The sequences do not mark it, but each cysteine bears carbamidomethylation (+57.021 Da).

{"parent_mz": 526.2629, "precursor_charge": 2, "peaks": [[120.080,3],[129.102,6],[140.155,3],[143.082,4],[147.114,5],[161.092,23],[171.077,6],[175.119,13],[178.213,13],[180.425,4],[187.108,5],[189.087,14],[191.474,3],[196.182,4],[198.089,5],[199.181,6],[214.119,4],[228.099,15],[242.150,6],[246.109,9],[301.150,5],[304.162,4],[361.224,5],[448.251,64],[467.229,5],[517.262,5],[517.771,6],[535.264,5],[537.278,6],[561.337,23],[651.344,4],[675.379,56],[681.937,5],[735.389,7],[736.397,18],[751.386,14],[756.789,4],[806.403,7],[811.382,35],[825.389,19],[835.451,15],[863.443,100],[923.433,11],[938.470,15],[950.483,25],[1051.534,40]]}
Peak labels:
161.092,a(2)
171.077,b(2)-H2O
175.119,y(1)
187.108,int(SV)
189.087,b(2)
228.099,b(3)-H2O
246.109,b(3)
361.224,y(3)
448.251,y(4)
467.229,y(9)-NH3 2+
517.262,precursor-H2O 2+
561.337,y(5)
675.379,y(6)
863.443,y(8)
950.483,y(9)
Call: TSGMNISVSR
Estimated confidence: 0.99
Mods: none
Formula: C41H74N14O16S
Theoretical neutral mass: 1050.5128 Da
Mass error: -1.5 ppm
Cleavages seen: 8 of 9
Stretches of unproven order: V8-S9

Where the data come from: Organisms in this study: Spodoptera frugiperda and Trichoplusia ni. Recorded for this sample: strain: High Five; material: cells; extract: tryptic peptides, high pH reversed-phase prefractionated; method: MaxQuant Andromeda peak list, HCD FTMS. The peptides result from digestion with trypsin. Where isotope peaks gave a fragment's charge, it was converted to its singly charged m/z.